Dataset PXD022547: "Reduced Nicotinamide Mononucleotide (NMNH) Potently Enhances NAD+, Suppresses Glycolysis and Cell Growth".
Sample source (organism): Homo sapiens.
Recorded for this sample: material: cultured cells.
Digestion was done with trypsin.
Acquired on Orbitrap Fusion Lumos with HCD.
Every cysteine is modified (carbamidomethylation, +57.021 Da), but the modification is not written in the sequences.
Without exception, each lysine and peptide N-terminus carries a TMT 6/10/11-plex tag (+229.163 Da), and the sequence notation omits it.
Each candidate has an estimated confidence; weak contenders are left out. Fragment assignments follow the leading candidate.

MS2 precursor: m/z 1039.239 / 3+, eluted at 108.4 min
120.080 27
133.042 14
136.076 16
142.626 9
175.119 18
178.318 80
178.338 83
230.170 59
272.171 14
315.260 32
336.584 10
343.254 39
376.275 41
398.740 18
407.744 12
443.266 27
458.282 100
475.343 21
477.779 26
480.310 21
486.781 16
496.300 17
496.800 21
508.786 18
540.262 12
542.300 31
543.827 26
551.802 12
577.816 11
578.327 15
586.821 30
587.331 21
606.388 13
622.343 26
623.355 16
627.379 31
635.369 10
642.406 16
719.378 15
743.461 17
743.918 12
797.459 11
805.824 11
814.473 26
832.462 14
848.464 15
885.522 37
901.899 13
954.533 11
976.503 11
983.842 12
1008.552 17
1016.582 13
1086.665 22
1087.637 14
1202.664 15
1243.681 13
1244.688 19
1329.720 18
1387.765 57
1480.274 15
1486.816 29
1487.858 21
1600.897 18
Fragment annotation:
* 175.119 = y1 +R
* 272.171 = y2 +P
* 1086.665 = y7
* 543.827 = y7^2
* 1387.765 = y10 +SVD
* 1486.816 = y11 +V
* 743.918 = y11^2
* 1329.720 = y23^2
* 343.254 = b1 +I
* 458.282 = b2 +N(+0.98)
* 642.406 = b4 +AL
* 743.461 = b5 +T
* 814.473 = b6 +A
* 885.522 = b7 +A
* 1243.681 = b11
* 797.459 = b6-17
* 954.533 = b8-18
* 315.260 = a1
* 133.042 = imm C(cam)
* 230.170 = whole tag
* 1244.688 = b11 M+1
Sequence: IN(+0.98)ALTAASEAACLIVSVDETIKNPR [0.99]
Mods: deamidation on N2; Monoisotopic mass: 3114.7000 Da; Share of listed intensity explained: 40%; Bond coverage: 12 of 24; From protein: T-complex protein 1 subunit eta (CCT7, Q99832); Residues: 500-524; Species: Homo sapiens; Observed mass: 3114.695 Da